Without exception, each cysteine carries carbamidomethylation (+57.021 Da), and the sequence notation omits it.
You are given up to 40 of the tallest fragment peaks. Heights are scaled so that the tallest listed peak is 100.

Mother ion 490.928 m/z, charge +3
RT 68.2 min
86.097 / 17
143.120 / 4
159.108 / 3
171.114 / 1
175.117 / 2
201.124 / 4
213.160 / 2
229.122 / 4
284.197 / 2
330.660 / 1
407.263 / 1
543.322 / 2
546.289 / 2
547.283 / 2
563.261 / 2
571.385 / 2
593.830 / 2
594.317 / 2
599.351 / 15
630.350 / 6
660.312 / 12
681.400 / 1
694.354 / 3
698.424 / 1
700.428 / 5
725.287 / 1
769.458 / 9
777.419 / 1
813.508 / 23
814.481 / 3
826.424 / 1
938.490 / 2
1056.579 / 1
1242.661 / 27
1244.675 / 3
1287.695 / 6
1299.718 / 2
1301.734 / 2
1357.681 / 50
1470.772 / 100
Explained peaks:
  175.117 y1 +R
  546.289 y4 +ELE
  1056.579 y9
  1242.661 y10 +W
  1357.681 y11 +D
  229.122 b2 +ID
  826.424 b7
  201.124 a2
  1470.772 prec
  86.097 imm L/I
Hits: {"IDWSRPAVELER": "70%", "LDWSRPAVELER": "30%"}
The sequence fits with Ile and with Leu.

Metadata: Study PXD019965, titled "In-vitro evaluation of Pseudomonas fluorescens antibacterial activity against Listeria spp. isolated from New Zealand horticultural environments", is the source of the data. The sample was taken from Pseudomonas fluorescens. Experimental condition: material: cells; medium: BHI broth; time: 24 h growth; extract: whole-cell lysate, tryptic digest. The protease used was trypsin. Mass spectrometer: TripleTOF 6600.